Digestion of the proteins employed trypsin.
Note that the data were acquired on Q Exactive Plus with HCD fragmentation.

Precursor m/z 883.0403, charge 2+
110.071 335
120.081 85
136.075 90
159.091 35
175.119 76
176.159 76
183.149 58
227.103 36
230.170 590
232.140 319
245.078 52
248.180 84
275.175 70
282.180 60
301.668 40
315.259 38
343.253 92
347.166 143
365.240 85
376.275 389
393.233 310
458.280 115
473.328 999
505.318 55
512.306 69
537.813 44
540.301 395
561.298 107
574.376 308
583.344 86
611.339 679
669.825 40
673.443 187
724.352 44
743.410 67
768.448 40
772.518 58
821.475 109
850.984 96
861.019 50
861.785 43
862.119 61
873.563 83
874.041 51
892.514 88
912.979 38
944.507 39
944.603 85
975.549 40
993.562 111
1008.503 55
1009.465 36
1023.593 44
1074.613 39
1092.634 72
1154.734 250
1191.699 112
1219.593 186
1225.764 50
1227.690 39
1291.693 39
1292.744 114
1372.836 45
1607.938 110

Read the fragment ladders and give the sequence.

The neutral mass of the precursor (m/z 883.0403, 2+) is 1764.066 Da.

y-ion ladder, read starting at the C-terminus, from H2O plus a proton (19.018):
y1 376.275: +357.257 = K(+229.16)
y2 473.328: +97.053 = P
y3 574.376: +101.048 = T
y4 673.443: +99.067 = V
y5 772.518: +99.075 = V
y6 873.563: +101.045 = T
y7 944.603: +71.040 = A
y9 1154.734: +210.131 = possibly L/I + P
y10 1225.764: +71.030 = A
y11 1372.836: +147.072 = F
Spacing between the final y ion and MH+: 392.24 = Y with the terminal +229.16

From the N-terminus, the b series, with one proton (1.007) as its origin:
b1 393.233: +392.226 = Y with the terminal +229.16
b2 540.301: +147.068 = F
b3 611.339: +71.038 = A
b5 821.475: +210.136 = possibly L/I + P
b6 892.514: +71.039 = A
b7 993.562: +101.048 = T
b8 1092.634: +99.072 = V
b9 1191.699: +99.065 = V
b10 1292.744: +101.045 = T
Delta mass, final b ion to full peptide (MH+ minus water): 454.32 = possibly K(+229.16) + P

So far the sequence reads [TMT6plex]-YFA{210.136}ATVVTPK[TMT6plex], with masses in place of the unread parts.

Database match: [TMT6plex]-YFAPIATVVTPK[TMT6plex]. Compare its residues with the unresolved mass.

210.136: PI, 210.137 by calculation
Its calculated mass is 1764.059 Da, and the precursor gives 1764.066.

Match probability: 99%
Identified fragments: Imm-F at 120.081, Imm-Y at 136.075, whole tag at 230.170, internal API at 282.180, a1 at 365.240, y1 at 376.275, b1 at 393.233, y2 at 473.328, a2 at 512.306, b2 at 540.301, y3 at 574.376, a3 at 583.344, b3 at 611.339, y4 at 673.443, y5 at 772.518, b5 at 821.475, y6 at 873.563, p-H2O(2+) at 874.041, b6 at 892.514, y7 at 944.603, b7-H2O at 975.549, b7 at 993.562, b8-H2O at 1074.613, b8 at 1092.634, y9 at 1154.734, b9 at 1191.699, y10 at 1225.764, b10 at 1292.744, y11 at 1372.836